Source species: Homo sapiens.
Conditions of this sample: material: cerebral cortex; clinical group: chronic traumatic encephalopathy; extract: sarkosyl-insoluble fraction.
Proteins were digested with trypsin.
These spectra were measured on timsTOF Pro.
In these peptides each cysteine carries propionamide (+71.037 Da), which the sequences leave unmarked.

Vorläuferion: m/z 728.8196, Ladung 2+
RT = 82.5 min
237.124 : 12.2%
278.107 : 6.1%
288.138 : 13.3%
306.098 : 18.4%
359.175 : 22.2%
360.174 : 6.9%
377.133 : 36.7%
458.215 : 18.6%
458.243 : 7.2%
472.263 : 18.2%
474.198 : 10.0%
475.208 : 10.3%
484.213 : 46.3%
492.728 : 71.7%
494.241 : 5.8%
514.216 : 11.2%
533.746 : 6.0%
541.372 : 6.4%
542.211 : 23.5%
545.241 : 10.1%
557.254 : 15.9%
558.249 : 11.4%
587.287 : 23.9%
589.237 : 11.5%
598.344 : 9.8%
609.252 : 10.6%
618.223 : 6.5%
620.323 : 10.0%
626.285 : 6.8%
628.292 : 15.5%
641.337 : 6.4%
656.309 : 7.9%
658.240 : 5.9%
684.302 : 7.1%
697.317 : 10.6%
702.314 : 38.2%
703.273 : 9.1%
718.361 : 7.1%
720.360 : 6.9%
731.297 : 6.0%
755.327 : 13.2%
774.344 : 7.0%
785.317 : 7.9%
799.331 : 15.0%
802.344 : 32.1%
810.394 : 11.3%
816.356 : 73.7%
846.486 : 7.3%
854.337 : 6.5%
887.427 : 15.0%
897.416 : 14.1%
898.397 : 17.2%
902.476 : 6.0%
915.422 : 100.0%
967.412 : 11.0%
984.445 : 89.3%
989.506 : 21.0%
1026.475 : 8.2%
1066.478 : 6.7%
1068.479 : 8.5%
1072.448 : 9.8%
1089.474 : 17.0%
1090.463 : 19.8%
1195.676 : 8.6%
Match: ICALDDNVCMAF
Confidence: near certain
Other possibilities: none found
PTMs: only the fixed ones | Precursor mass error: +3.4 ppm | Explained intensity: 42% | Backbone bonds with an ion: 9 of 11 | From protein: Proteasome subunit alpha type-7 (PSMA7, O14818) | Protein positions: 62-73 | Protein's organism: Homo sapiens
Peak labels: y2 (237.124) | b2 (288.138) | b3 (359.175) | CMA internal (377.133) | b4 (472.263) | y4 (542.211) | b5 (587.287) | b6-H2O (684.302) | b6 (702.314) | y6 (755.327) | b7-NH3 (799.331) | b7 (816.356) | a8 (887.427) | b8-H2O (897.416) | b8-NH3 (898.397) | b8 (915.422) | b9-NH3 (1072.448) | b9 (1089.474)